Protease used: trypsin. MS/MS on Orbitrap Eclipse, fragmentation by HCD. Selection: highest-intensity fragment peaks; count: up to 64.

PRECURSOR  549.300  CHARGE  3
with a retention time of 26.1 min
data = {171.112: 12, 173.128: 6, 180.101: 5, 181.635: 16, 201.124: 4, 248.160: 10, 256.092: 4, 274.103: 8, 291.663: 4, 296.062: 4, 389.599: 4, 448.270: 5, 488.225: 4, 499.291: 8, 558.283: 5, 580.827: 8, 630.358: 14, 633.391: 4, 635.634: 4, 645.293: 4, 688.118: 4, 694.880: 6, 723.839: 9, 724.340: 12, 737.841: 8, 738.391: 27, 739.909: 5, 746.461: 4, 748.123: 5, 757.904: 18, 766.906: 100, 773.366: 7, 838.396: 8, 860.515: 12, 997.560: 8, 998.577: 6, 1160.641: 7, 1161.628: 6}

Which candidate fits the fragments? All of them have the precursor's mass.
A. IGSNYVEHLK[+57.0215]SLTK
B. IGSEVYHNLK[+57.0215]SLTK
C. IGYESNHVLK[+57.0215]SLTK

Candidate B: IGSEVYHNLK[+57.0215]SLTK.

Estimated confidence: fairly high
Peak identities: y2 248.160, y4 448.270, y5 633.391, y7 860.515, y8^2 499.291, y9 1160.641, y9^2 580.827, y10^2 630.358, y11^2 694.880, y12^2 738.391, y13^2 766.906, b2 171.112, y13-18^2 757.904, int(SL-28) 173.128, int(SL) 201.124, int(GSE-18) 256.092, int(GSE) 274.103